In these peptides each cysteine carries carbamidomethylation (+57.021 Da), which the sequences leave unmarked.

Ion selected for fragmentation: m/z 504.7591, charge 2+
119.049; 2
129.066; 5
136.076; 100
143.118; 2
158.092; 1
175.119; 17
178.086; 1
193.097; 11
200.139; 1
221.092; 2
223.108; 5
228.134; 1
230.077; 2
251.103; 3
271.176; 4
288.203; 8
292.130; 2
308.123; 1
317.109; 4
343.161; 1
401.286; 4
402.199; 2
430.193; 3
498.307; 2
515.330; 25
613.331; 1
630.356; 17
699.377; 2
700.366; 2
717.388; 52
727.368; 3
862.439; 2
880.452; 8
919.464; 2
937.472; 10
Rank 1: AGYSDNIIR
Assignment confidence: 99%
Mods: none
Monoisotopic mass: 1007.5036 Da
Error: +0.0 ppm
Matched intensity: 97%
Backbone bonds with an ion: 8 of 8
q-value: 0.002
Protein match: Small ribosomal subunit protein RACK1 (LOC118272196, A0A2H1WAA4)
Termini: one end was not made by the enzyme
Stretches of unproven order: none
Fragment ions: {"b2": 129.066, "imm. Y": 136.076, "y1-NH3": 158.092, "y1": 175.119, "internal GY-CO": 193.097, "internal NI-CO": 200.139, "internal GY": 221.092, "internal YS-CO": 223.108, "internal NI": 228.134, "internal DN": 230.077, "internal YS": 251.103, "y2-NH3": 271.176, "y2": 288.203, "b3": 292.130, "internal GYS": 308.123, "internal SDN": 317.109, "internal DNI": 343.161, "y3": 401.286, "internal SDNI": 430.193, "y4-NH3": 498.307, "y4": 515.330, "y5-NH3": 613.331, "y5": 630.356, "y6-H2O": 699.377, "y6-NH3": 700.366, "y6": 717.388, "y7-H2O": 862.439, "y7": 880.452, "y8-H2O": 919.464, "y8": 937.472}

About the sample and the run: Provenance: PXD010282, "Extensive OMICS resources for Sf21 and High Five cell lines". Species listed for the study: Spodoptera frugiperda and Trichoplusia ni. Sample details: strain: Sf21; material: cells; extract: tryptic peptides, high pH reversed-phase prefractionated; method: MaxQuant Andromeda peak list, HCD FTMS. The digesting enzyme was trypsin. Fragment m/z values are singly charged equivalents where a charge could be assigned, and as recorded otherwise.